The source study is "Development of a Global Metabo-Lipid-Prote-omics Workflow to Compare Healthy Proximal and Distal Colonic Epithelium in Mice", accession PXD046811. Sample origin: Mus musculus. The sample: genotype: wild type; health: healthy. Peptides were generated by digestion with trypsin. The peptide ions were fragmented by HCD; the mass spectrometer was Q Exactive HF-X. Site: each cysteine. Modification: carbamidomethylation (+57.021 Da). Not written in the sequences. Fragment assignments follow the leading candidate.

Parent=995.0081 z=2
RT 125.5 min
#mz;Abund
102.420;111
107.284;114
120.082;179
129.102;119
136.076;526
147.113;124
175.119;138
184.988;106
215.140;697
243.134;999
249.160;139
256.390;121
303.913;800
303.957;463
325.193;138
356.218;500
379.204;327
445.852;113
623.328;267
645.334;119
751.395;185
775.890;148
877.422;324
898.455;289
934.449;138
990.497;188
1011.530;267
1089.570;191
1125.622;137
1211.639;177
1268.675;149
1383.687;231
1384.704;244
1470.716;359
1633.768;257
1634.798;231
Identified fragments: imm. F (120.082) | y1-H2O (129.102) | imm. Y (136.076) | y1 (147.113) | a2 (215.140) | b2 (243.134) | b3 (356.218) | y3 (379.204) | y5 (623.328) | y6 (751.395) | y7 (898.455) | y8 (1011.530) | y10 (1211.639) | y11 (1268.675) | y12 (1383.687) | y13 (1470.716) | y14 (1633.768)
Top hit: EIIYSN[Deamidated]GSLLFQMITMK
Match confidence: almost certain, 99%
Alternatives: nothing close
Modified residues: deamidation on N6
Formula: C90H145N19O27S2
Precursor mass error: +0.9 ppm
Intensity explained: 59%
Cleavages seen: 12 of 16
From protein: Cell adhesion molecule CEACAM1 (Ceacam1, P31809)
Organism: Mus musculus
Observed mass: 1988.002 Da